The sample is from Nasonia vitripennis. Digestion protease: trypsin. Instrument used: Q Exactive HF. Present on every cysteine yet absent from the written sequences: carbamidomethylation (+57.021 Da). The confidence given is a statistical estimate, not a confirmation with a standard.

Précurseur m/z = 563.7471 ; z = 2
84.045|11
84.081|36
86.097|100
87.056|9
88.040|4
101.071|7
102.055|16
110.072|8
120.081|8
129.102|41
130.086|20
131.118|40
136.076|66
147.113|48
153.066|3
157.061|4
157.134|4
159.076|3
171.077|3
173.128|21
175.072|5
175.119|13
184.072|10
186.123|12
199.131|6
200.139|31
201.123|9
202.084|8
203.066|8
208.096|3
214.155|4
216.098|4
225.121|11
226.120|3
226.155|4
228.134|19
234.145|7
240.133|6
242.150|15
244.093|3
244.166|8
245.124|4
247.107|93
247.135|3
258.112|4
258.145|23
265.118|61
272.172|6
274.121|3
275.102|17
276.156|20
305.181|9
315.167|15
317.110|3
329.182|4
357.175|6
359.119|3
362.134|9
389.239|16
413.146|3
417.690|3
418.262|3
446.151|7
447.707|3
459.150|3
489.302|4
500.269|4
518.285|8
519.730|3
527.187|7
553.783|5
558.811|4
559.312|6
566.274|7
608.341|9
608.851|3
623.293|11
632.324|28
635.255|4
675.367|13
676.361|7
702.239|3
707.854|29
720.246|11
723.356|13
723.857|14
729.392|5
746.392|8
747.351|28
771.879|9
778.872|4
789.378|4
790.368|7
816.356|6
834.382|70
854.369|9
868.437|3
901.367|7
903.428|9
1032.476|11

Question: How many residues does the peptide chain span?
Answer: Residue count: 9.

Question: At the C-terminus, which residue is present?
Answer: Lysine (K).

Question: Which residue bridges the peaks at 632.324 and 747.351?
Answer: The interval measures 115.027 and matches aspartate (D), residue mass 115.027.

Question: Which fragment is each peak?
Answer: 147.113 [y1 +K]; 276.156 [y2 +E]; 389.239 [y3 +L]; 518.285 [y4 +E]; 632.324 [y5 +N]; 747.351 [y6 +D]; 834.382 [y7 +S]; 129.102 [y1-H2O]; 130.086 [y1-NH3]; 258.145 [y2-H2O]; 500.269 [y4-H2O]; 275.102 [b2-H2O]; 362.134 [b3-H2O]; 720.246 [b6-H2O]; 102.055 [a1]; 265.118 [a2]; 175.072 [int. SD-CO]; 203.066 [int. SD]; 216.098 [int. NE-CO]; 244.093 [int. NE]; 317.110 [int. SDN]; 357.175 [int. NEL]; 359.119 [int. DNE]; 446.151 [int. SDNE]; 84.045 [imm E-H2O]; 84.081 [imm K-NH3]; 86.097 [imm L/I]; 87.056 [imm N]; 88.040 [imm D]; 136.076 [imm Y]

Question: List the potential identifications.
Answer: EYSDNELEK
Assignment confidence: 99%

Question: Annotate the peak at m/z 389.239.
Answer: The ion y3 accounts for m/z 389.239: the last 3 residues (LEK), charge 1+.

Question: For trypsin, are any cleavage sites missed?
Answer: The peptide contains none.

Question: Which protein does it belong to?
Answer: glutamate dehydrogenase [NAD(P)(+)] (100123602, A0A7M7GH58), residues 182 to 190.